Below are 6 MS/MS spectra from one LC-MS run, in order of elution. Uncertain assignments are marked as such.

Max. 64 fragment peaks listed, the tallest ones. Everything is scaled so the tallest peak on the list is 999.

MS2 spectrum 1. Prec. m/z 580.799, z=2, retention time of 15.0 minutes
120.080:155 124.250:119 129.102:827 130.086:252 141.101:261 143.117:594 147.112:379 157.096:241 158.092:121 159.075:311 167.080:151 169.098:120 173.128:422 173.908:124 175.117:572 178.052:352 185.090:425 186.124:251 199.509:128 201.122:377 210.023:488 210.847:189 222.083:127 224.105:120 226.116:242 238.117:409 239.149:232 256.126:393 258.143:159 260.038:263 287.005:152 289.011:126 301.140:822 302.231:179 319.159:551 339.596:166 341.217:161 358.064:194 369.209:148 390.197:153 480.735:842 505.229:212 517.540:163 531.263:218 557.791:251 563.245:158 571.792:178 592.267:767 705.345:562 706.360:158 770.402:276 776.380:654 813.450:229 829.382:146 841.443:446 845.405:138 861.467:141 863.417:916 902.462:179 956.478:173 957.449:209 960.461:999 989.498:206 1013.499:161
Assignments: y1 +R = 175.117; y4 +SD(cam)A = 505.229; y5 +S = 592.267; y6 +L = 705.345; y7 +A = 776.380; y8 +S = 863.417; y9 +P = 960.461; y9++ = 480.735; y10++ +T = 531.263; b2 +VT = 201.122; y1-NH3 = 158.092; y8-H2O = 845.405; a2 = 173.128; p-H2O++ = 571.792; internal PSA-H2O = 238.117; internal PSA = 256.126; internal PSAL = 369.209
Candidate peptides: {"VTPSALSSD(cam)AR": 0.70, "another sequence or form": 0.30}

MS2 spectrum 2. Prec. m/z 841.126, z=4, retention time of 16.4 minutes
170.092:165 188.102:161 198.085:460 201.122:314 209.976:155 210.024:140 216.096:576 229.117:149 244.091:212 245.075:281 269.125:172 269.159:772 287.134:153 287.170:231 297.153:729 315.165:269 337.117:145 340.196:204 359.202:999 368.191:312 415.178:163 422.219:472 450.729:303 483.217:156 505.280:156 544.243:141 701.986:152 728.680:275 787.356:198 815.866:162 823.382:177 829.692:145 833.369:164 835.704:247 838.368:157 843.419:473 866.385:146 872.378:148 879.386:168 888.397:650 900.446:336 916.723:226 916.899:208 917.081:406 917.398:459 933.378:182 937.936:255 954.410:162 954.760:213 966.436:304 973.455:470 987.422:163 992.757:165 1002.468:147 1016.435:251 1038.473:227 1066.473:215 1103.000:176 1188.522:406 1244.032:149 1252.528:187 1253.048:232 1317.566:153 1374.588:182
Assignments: y3 +PSR = 359.202; y8 = 843.419; y8++ = 422.219; y10++ +ED = 544.243; y14++ = 787.356; y15++ +G = 815.866; y16++ +T = 866.385; y17++ +T = 916.899; y18++ +V = 966.436; y20++ +EA = 1066.473; y22++ +DE = 1188.522; y23++ +Q = 1252.528; y25++ +DE = 1374.588; y25+++ = 916.723; y26+++ +L = 954.410; y27+++ +D = 992.757; y28+++ +A = 1016.435; b3 +GGT = 216.096; b4 +V = 315.165; b20++ = 987.422; y23-NH3++ = 1244.032; b3-H2O = 198.085; b4-H2O = 297.153; b5-H2O = 368.191; b6-H2O = 483.217; a3 = 188.102; a4 = 287.170; internal TV = 201.122; internal DL = 229.117; internal QD = 244.091; internal DE = 245.075; internal ADLD = 415.178; y26+++ isotope = 954.760; y23++ isotope = 1253.048
Candidate peptides: {"GGTVADLDEQDEEAVTTGGKED(cam)EDPSKGDPSR": 0.20, "GGTVADLDEQDEEAVTTGGKE(cam)DEDPSKGDPSR": 0.20, "GGTVADLDEQDEE(cam)AVTTGGKEDEDPSKGDPSR": 0.10, "GGTVADLDEQDEEAVTTGGKEDED(cam)PSKGDPSR": 0.05, "another sequence or form": 0.45}
Same sequence; the site is what is uncertain.

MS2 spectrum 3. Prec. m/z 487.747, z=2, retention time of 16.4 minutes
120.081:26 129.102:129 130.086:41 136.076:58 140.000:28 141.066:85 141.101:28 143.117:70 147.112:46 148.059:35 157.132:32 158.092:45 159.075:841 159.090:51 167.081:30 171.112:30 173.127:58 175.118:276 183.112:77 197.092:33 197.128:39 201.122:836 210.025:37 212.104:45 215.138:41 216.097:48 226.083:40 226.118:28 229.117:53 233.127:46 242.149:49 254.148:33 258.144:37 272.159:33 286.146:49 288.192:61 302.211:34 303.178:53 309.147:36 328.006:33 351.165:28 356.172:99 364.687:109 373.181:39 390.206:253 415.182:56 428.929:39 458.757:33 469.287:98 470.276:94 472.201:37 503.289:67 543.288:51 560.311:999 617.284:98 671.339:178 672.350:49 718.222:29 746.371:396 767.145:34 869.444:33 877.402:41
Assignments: y1 +R = 175.118; y2 +Q = 303.178; y3 +S = 390.206; y4 +L = 503.289; y5 +G = 560.311; y6 +E(cam) = 746.371; b2 +DL = 229.117; b3 +E(cam) = 415.182; b4 +G = 472.201; y1-NH3 = 158.092; y2-NH3 = 286.146; y3-NH3 = 373.181; y5-NH3 = 543.288; y6-H2O++ = 364.687; a2 = 201.122; internal GL-CO = 143.117; internal GL = 171.112; internal SQ = 216.097; internal GLS = 258.144
Candidate peptides: {"DLE(cam)GLSQR": 0.75, "another sequence or form": 0.25}

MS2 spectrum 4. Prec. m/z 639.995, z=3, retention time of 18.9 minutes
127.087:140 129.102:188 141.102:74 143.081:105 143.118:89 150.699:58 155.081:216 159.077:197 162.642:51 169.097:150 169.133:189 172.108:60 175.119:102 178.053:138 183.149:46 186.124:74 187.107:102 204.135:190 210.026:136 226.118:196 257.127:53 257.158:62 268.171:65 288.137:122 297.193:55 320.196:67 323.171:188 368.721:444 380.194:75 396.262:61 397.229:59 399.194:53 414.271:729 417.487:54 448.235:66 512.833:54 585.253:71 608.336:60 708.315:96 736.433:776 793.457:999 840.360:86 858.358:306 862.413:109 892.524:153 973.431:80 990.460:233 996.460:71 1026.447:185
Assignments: y2 +GK = 204.135; y4 +PL = 414.271; y6++ +PQ = 320.196; y7 +P = 736.433; y7++ = 368.721; y8 +G = 793.457; y8++ = 397.229; y9 +V = 892.524; b2 +AA = 143.081; b5 +AGQ = 399.194; b9 = 858.358; b11 +PA = 1026.447; y1-H2O = 129.102; y2-NH3 = 187.107; y4-H2O = 396.262; a3 = 186.124; internal GP-CO = 127.087; internal PA-CO = 141.102; internal GP = 155.081; internal PA = 169.097; internal PQ = 226.118; internal AGQ = 257.127; internal PAV = 268.171; internal PPQ = 323.171; internal GPPQ = 380.194
Candidate peptides: {"AAAGQE(cam)SEGPAVGPPQPLGK": 0.55, "AAAGQESE(cam)GPAVGPPQPLGK": 0.15, "another sequence or form": 0.30}
Same sequence; the site is what is uncertain.

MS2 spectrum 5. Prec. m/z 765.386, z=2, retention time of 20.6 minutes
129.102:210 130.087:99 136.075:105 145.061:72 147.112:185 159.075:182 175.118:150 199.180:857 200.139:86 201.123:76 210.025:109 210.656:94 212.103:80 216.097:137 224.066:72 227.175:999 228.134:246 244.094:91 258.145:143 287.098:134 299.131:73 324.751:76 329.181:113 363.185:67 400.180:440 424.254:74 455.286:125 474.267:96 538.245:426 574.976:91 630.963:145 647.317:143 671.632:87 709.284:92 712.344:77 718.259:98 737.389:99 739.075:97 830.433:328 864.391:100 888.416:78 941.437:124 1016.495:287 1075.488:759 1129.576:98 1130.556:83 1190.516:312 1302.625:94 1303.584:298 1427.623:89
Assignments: y1 +K = 147.112; y3 +SE = 363.185; y7 = 864.391; y9 +PN = 1075.488; y9++ = 538.245; y10 +D = 1190.516; y11 +L = 1303.584; b2 +IL = 227.175; b4 +LD = 455.286; y1-H2O = 129.102; y1-NH3 = 130.087; y2-H2O = 258.145; a2 = 199.180; internal PN = 212.103; internal PNS = 299.131
Candidate peptides: {"ILLDPNSEE(cam)VSEK": 0.35, "ILLDPNSE(cam)EVSEK": 0.35, "another sequence or form": 0.30}
Same sequence; the site is what is uncertain.

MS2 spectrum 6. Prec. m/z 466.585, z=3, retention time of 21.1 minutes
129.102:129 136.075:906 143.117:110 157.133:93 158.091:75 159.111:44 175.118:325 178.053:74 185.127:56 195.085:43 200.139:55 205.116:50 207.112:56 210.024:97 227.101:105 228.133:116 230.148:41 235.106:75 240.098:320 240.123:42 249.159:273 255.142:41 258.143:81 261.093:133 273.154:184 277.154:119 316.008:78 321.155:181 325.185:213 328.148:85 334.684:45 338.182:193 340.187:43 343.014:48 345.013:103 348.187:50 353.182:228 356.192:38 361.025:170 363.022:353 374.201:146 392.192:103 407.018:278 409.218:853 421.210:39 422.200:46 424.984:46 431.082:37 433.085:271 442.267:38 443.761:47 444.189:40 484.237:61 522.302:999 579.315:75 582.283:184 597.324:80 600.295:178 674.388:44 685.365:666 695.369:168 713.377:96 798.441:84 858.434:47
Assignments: y1 +R = 175.118; y2 +Y = 338.182; y3 +A = 409.218; y3++ = 205.116; y4 +L = 522.302; y5 +Y = 685.365; y6 +I = 798.441; b2 +(cam)-SK = 273.154; b3 +T = 374.201; b5 +PE = 600.295; b6 +I = 713.377; y1-NH3 = 158.091; y2-NH3 = 321.155; y3-NH3 = 392.192; b2-H2O = 255.142; b3-H2O = 356.192; b5-H2O = 582.283; b6-H2O = 695.369; b6-H2O++ = 348.187; b7-H2O = 858.434; internal LA-CO = 157.133; internal LA = 185.127; internal AY-CO = 207.112; internal PE = 227.101; internal KT = 230.148; internal AY = 235.106; internal IY-CO = 249.159; internal IY = 277.154; internal TPE = 328.148; internal PEI = 340.187; Imm-Y = 136.075
Candidate peptides: {"(cam)-SKTPEIYLAYR": 0.70, "another sequence or form": 0.30}

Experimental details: Sample details: organism: Mus musculus; strain: RAW264.7; material: macrophage cells; extract: co-immunoprecipitate, in-gel tryptic digest. Digestion protease: trypsin. Setup: Q Exactive HF, HCD.